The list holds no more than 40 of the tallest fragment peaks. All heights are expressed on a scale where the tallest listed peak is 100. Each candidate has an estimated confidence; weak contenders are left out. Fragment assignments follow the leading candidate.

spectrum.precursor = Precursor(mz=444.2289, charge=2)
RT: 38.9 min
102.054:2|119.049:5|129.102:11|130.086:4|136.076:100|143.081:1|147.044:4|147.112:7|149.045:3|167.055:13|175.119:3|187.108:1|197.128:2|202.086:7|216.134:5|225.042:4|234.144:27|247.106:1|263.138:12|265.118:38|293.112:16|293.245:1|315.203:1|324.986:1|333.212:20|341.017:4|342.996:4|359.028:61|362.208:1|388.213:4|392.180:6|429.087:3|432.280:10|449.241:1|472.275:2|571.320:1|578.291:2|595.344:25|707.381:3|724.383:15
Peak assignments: 102.05 imm. E, 129.10 y1-H2O, 130.09 y1-NH3, 136.08 imm. Y, 147.11 y1, 187.11 int(VS), 216.13 y2-H2O, 234.14 y2, 263.14 int(YV), 265.12 a2, 293.11 b2, 315.20 y3-H2O, 333.21 y3, 362.21 int(YVV), 392.18 int(EYV), 432.28 y4, 449.24 int(YVVS), 595.34 y5, 724.38 y6
Proposed peptide: YEYVVSK [firm, 99%]
PTMs: none; Monoisotopic mass: 886.4436 Da; Share of listed intensity explained: 70%; Bonds covered: 6 of 6; Measured neutral mass: 886.443 Da

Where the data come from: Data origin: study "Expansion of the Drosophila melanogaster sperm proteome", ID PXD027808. Organism: Drosophila melanogaster. Recorded for this sample: strain: w1118; material: sperm from seminal vesicles; time: 7 days old; medium: cornmeal medium. Proteins were proteolysed with trypsin. For these measurements the instrument was Q Exactive.